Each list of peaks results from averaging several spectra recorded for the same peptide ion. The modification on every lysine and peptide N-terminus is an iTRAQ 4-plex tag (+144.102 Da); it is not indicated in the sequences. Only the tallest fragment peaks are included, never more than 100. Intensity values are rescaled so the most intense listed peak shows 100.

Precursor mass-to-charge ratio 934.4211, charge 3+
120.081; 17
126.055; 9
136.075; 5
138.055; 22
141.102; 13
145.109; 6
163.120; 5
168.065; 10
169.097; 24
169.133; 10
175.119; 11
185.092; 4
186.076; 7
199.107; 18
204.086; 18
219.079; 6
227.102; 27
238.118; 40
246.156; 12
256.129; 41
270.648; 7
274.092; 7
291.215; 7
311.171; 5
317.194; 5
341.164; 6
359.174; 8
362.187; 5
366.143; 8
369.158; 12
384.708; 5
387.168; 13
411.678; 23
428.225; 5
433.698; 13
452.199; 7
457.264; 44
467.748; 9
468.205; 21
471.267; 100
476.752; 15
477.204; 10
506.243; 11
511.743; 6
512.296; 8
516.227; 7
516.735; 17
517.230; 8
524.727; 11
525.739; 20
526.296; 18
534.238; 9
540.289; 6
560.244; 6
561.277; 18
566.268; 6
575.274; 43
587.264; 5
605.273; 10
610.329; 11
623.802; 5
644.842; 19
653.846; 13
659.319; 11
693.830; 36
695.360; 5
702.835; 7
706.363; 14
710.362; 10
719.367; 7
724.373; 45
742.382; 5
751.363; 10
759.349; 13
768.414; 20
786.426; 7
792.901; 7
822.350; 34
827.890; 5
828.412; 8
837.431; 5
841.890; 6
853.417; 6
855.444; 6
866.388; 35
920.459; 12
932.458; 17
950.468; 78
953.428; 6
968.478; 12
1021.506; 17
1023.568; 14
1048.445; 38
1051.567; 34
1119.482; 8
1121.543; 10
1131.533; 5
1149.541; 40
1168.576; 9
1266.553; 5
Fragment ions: y(1) +R (175.119), y(2) +A (246.156), y(3) +A (317.194), y(5) +PG (471.267), y(8) +PSS(ph) (822.350), y(8)^2+ (411.678), y(10) +PE (1048.445), y(10)^2+ (524.727), y(11) +A (1119.482), y(11)^2+ (560.244), y(12) +F (1266.553), b(5) (751.363), b(6) +D (866.388), b(6)^2+ (433.698), b(7) +S (953.428), b(8)^2+ +P (525.739), b(9) +V (1149.541), b(9)^2+ (575.274), b(10)^2+ +P (623.802), b(11)^2+ +A (659.319), b(12)^2+ +S (702.835), b(14)^2+ +MF (841.890), y(6)-H3PO4 (540.289), y(6)-H3PO4^2+ (270.648), y(8)-H3PO4 (724.373), y(9)-H3PO4 (853.417), y(10)-H3PO4 (950.468), y(11)-H3PO4 (1021.506), y(12)-H3PO4 (1168.576), b(3)-H3PO4 (457.264), b(6)-H3PO4 (768.414), b(6)-H3PO4^2+ (384.708), b(7)-H3PO4 (855.444), b(7)-H3PO4^2+ (428.225), b(7)-H2O^2+ (468.205), b(8)-H3PO4^2+ (476.752), b(8)-H2O^2+ (516.735), b(8)-NH3^2+ (517.230), b(9)-H3PO4 (1051.567), b(9)-H2O (1131.533), b(9)-H2O^2+ (566.268), b(11)-H3PO4^2+ (610.329), b(12)-H3PO4^2+ (653.846), b(12)-H2O^2+ (693.830), b(13)-H3PO4^2+ (719.367), b(13)-H2O^2+ (759.349), b(14)-H3PO4^2+ (792.901), b(15)-H3PO4^2+ (828.412), a(9) (1121.543), int. PA-CO (141.102), int. PA (169.097), int. SP (185.092), int. PE-CO (199.107), int. SM (219.079), int. PE (227.102), int. PAS-H2O (238.118), int. PAS (256.129), int. SMF (366.143), int. PASM (387.168), int. PASMF (534.238), int. PASMFA (605.273), F immonium (120.081), cleaved tag (145.109)
Putative peptide: SRS(ph)PVDSPVPASMFAPEPSS(ph)PGAAR [0.85] / S(ph)RSPVDSPVPASMFAPEPSS(ph)PGAAR [0.10]
The fragments leave the site open.
PTMs: phosphorylation on S3 and phosphorylation on S20; Elemental formula: C111[13C]3H183N32[15N]O43P2S; Share of listed intensity explained: 76%; Protein match: GTP-binding protein 1 (Gtpbp1, O08582); Species: Mus musculus

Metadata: Species: Mus musculus. Dissociation method: HCD.